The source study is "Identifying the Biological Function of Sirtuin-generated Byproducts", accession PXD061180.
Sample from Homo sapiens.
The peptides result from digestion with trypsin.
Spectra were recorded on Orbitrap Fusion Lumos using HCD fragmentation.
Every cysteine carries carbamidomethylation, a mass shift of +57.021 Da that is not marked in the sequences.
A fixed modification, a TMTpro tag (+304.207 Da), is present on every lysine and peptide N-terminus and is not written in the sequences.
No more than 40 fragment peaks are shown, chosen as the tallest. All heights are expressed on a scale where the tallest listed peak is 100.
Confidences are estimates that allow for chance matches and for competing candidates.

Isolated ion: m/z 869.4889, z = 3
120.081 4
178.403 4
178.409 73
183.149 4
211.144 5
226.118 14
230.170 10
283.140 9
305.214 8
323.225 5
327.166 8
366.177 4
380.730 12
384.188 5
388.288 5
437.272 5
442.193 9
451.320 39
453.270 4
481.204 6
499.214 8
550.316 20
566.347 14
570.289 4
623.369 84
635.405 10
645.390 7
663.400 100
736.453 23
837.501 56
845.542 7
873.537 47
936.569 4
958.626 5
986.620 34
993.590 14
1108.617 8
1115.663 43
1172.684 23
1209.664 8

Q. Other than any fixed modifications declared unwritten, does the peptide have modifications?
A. No, nothing to report.

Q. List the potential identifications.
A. GSTLPLLEGPQTDGVTIGDK
How sure: 0.99

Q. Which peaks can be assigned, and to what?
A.
183.149,internal LP-28
211.144,internal LP
226.118,internal PQ
283.140,internal GPQ
305.214,intact tag
327.166,internal PQT
384.188,internal GPQT
442.193,internal PQTD
451.320,y1
453.270,internal PLLE
499.214,internal PQTDG
550.316,b3
566.347,y2
623.369,y3
635.405,a4
645.390,b4-18
663.400,b4
736.453,y4
837.501,y5
845.542,a6
873.537,b6
936.569,y6
958.626,a7
986.620,b7
993.590,y7
1108.617,y8
1115.663,b8
1172.684,b9
1209.664,y9

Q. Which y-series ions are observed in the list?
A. y1, y2, y3, y4, y5, y6, y7, y8 and y9.

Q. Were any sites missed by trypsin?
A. It has none.